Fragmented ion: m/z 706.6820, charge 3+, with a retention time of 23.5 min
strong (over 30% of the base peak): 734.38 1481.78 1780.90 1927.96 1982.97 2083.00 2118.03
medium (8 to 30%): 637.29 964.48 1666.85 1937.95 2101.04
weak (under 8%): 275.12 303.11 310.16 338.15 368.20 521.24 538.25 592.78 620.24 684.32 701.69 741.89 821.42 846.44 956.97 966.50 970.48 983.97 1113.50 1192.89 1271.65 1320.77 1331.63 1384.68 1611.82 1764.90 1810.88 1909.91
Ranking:
* W[+3.9949]FNGQPIHAELSPVTDFR - probable
Mods: oxidation to kynurenine on W1
Calculated mass: 2117.0330 Da
Matched intensity: 67%
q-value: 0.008
From protein: Splicing factor U2AF 35 kDa subunit (U2AF1, Q01081)
Neutral mass: 2117.024 Da
Order not fixed by the main ion series: G4-Q5, P6-E10, P13-R18
What each peak is: y6 = 734.38; y7 = 821.42; y13 = 1481.78; y15 = 1666.85; y16 = 1780.90; y17 = 1927.96; y17^2 = 964.48; b2 = 338.15; b10^2 = 592.78; b12 = 1384.68; y4-NH3 = 521.24; b5-NH3 = 620.24; b12-NH3^2 = 684.32; a2 = 310.16; precursor = 2118.03

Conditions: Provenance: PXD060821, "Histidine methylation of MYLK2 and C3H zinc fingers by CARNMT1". Species in the dataset: Caenorhabditis elegans and Homo sapiens. Sample conditions: strain: Flp-In T-REx 293 (HEK293-derived). The proteins underwent trypsin digestion. Analysis was carried out on timsTOF Pro.